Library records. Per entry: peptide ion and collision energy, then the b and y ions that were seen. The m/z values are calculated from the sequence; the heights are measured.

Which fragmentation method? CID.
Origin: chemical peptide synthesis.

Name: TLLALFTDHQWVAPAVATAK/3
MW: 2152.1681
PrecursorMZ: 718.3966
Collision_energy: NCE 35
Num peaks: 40
215.139 7 b2
328.223 8 b3
329.200 5 y7^2
364.719 4 y8^2
399.260 13 b4
414.253 1 y9^2
489.303 2 y5
506.777 2 b9^2
507.293 2 y10^2
512.344 13 b5
560.340 2 y6
570.806 8 b10^2
639.851 12 y12^2
657.393 30 y7
659.413 13 b6
663.846 66 b11^2
697.365 22 y13^2
728.430 20 y8
747.889 13 y14^2
748.898 44 b13^2
760.460 5 b7
797.425 4 b14^2
821.423 22 y15^2
827.499 17 y9
832.943 5 b15^2
875.487 4 b8
877.965 28 y16^2
882.478 8 b16^2
913.483 45 y17^2
917.996 3 b17^2
968.520 5 b18^2
970.025 100 y18^2
1004.039 3 b19^2
1012.546 2 b9
1013.578 2 y10
1140.605 9 b10
1141.636 4 y11
1326.684 7 b11
1425.753 7 b12
1496.790 7 b13

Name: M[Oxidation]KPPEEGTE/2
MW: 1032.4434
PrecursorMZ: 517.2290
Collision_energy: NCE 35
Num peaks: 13
148.060 1 y1
249.108 3 y2
276.138 48 b2
306.130 3 y3
435.172 12 y4
443.711 18 y8^2
470.243 2 b4
599.286 6 b5
661.268 1 y6
728.328 8 b6
758.320 100 y7
785.350 4 b7
886.415 15 y8

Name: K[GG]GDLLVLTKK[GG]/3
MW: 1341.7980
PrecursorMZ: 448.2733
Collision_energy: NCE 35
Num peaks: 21
245.653 3 y3^2
261.156 6 y1
302.195 61 y4^2
321.184 7 b5^2
351.729 28 y5^2
370.719 38 b6^2
389.251 16 y2
408.271 2 y6^2
415.194 2 b3
427.261 36 b7^2
477.785 10 b8^2
490.298 89 y3
528.278 21 b4
541.832 5 b9^2
550.837 1 y9^2
603.382 100 y4
641.362 94 b5
702.451 19 y5
740.430 60 b6
853.514 2 b7
954.562 1 b8

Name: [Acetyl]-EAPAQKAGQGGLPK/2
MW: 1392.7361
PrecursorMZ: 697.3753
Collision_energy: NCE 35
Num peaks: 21
244.166 13 y2
340.150 1 b3
411.187 1 b4
414.271 1 y4
471.293 4 y5
492.285 2 y10^2
527.804 3 y11^2
576.330 74 y12^2
599.351 2 y6
611.849 100 y13^2
656.373 14 y7
727.410 21 y8
738.378 5 b7
795.400 2 b8
855.505 13 y9
923.458 2 b9
980.480 3 b10
983.563 5 y10
1054.600 3 y11
1150.585 4 b12
1151.653 6 y12

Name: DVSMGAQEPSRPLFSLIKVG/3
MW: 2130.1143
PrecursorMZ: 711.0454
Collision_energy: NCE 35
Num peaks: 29
215.103 2 b2
302.135 3 b3
303.203 1 y3
416.287 2 y4
433.175 1 b4
487.308 2 y9^2
490.197 1 b5
561.234 3 b6
565.358 3 y10^2
579.764 3 b11^2
608.874 2 y11^2
616.403 4 y6
628.290 3 b12^2
657.401 10 y12^2
684.832 4 b13^2
689.292 4 b7
721.922 6 y13^2
758.367 1 b14^2
763.471 2 y7
785.951 15 y14^2
801.883 1 b15^2
818.335 4 b8
821.470 10 y15^2
849.981 69 y16^2
858.425 4 b16^2
915.388 17 b9
959.017 100 y18^2
973.608 3 y9
979.014 9 b18^2

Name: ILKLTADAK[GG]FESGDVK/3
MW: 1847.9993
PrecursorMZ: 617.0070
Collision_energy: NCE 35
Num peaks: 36
227.175 7 b2
234.681 2 b4^2
246.181 28 y2
253.134 1 y5^2
285.205 3 b5^2
317.656 4 y6^2
355.270 6 b3
361.208 4 y3
378.237 1 b7^2
391.190 5 y7^2
413.755 2 b8^2
418.230 10 y4
468.354 13 b4
505.262 20 y5
512.259 28 y8^2
534.824 33 b9^2
547.777 37 y9^2
569.402 16 b5
605.291 43 y10^2
608.358 40 b10^2
634.304 23 y6
640.439 17 b6
672.880 16 b11^2
691.333 17 y12^2
716.396 6 b12^2
747.875 30 y13^2
755.466 24 b7
781.373 59 y7
802.420 100 b14^2
811.923 74 y14^2
826.503 16 b8
851.954 19 b15^2
868.465 12 y15^2
1023.511 2 y8
1068.641 4 b9
1094.548 1 y9

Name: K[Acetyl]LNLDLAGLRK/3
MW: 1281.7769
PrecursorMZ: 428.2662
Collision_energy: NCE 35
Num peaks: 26
142.602 4 b2^2
147.113 2 y1
199.624 1 b3^2
237.163 3 y4^2
256.166 32 b4^2
272.682 10 y5^2
284.197 14 b2
303.214 2 y2
313.679 2 b5^2
329.224 36 y6^2
370.221 2 b6^2
386.737 6 y7^2
398.240 6 b3
405.740 2 b7^2
416.298 8 y3
443.279 7 y8^2
473.319 34 y4
500.301 100 y9^2
511.324 6 b4
544.357 20 y5
556.843 20 y10^2
568.843 3 b10^2
626.351 26 b5
657.441 4 y6
739.435 10 b6
772.468 3 y7